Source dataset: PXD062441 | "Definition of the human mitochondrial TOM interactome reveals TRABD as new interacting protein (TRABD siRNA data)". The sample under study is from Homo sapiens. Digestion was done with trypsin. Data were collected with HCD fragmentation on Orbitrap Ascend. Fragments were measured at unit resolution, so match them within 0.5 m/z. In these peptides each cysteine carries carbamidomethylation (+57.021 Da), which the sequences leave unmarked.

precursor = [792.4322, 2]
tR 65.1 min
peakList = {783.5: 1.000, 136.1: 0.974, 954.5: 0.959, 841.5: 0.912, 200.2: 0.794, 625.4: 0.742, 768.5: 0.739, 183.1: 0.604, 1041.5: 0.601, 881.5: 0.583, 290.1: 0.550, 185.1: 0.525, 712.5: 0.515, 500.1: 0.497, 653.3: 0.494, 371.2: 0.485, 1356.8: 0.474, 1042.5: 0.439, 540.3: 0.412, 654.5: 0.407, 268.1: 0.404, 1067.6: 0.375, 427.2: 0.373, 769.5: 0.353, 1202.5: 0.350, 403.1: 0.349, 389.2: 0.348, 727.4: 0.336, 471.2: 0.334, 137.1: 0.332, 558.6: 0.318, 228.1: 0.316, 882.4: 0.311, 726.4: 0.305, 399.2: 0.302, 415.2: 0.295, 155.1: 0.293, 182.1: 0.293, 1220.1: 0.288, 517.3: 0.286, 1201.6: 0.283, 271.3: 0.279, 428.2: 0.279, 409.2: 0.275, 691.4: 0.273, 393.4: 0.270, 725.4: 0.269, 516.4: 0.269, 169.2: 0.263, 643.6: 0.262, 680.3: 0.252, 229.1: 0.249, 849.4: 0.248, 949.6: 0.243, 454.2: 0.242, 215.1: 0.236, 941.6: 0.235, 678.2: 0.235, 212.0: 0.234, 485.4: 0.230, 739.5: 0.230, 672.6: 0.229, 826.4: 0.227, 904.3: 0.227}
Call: QVCEIIESPLFLK[Label:13C(6)15N(2)]
Match probability: 0.99
Mods: a heavy SILAC label on K13 | Explained intensity: 34% | Cleavages seen: 9 of 12 | Protein match: COP9 signalosome complex subunit 6 (COPS6, Q7L5N1) | Residues: 141-153 | Species: Homo sapiens | Neutral mass: 1582.850 Da | Order taken from the database: Q1-V2, C3-E4, P9-L10
Ion assignments: prec-18^2 = 783.5 | y8 = 954.5 | y7 = 841.5 | a2 = 200.2 | y5 = 625.4 | y6 = 712.5 | b4-17 = 500.1 | b3-17 = 371.2 | y11 = 1356.8 | y2 = 268.1 | y9 = 1067.6 | b2 = 228.1 | y3 = 415.2 | y1 = 155.1 | b4 = 517.3 | b6-18 = 725.4